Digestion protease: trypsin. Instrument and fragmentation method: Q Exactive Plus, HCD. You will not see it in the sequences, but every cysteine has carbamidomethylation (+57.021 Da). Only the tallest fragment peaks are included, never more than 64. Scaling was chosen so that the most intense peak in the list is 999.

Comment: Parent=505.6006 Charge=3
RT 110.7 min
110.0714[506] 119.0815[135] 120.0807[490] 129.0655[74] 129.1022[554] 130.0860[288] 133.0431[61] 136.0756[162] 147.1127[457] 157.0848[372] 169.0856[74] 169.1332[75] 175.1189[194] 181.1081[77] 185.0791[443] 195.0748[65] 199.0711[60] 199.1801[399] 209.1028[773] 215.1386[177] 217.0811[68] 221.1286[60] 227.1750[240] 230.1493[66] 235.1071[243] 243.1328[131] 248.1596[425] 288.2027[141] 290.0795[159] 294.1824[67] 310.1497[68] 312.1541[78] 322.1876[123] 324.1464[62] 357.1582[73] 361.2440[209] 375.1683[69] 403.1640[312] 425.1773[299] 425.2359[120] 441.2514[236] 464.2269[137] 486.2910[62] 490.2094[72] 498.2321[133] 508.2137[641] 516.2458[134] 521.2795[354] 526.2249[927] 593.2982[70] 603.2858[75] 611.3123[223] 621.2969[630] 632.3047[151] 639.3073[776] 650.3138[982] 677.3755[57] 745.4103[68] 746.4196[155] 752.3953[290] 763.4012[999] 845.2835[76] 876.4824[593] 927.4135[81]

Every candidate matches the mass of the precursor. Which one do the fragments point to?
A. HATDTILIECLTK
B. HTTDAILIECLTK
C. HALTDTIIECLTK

Answer: A, HATDTILIECLTK. Match counts for b and y ions: 13 for A, 10 for B and 11 for C.

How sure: 0.99
Matched peaks:
y(1) +K: 147.1127
y(2) +T: 248.1596
y(3) +L: 361.2440
y(4) +C: 521.2795
y(5) +E: 650.3138
y(6) +I: 763.4012
y(7) +L: 876.4824
b(2) +HA: 209.1028
b(3) +T: 310.1497
b(4) +D: 425.1773
b(5) +T: 526.2249
b(6) +I: 639.3073
b(7) +L: 752.3953
y(1)-H2O: 129.1022
y(1)-NH3: 130.0860
y(2)-H2O: 230.1493
y(5)-H2O: 632.3047
b(5)-H2O: 508.2137
b(6)-H2O: 621.2969
a(2): 181.1081
a(5): 498.2321
a(6): 611.3123
int(TD-H2O): 199.0711
int(IL-CO): 199.1801
int(TI): 215.1386
int(TD): 217.0811
int(IL): 227.1750
int(IE): 243.1328
int(EC): 290.0795
int(CLT-H2O): 357.1582
int(CLT): 375.1683
int(IEC): 403.1640
int(LIEC): 516.2458
Imm-H: 110.0714
Imm-C(cam): 133.0431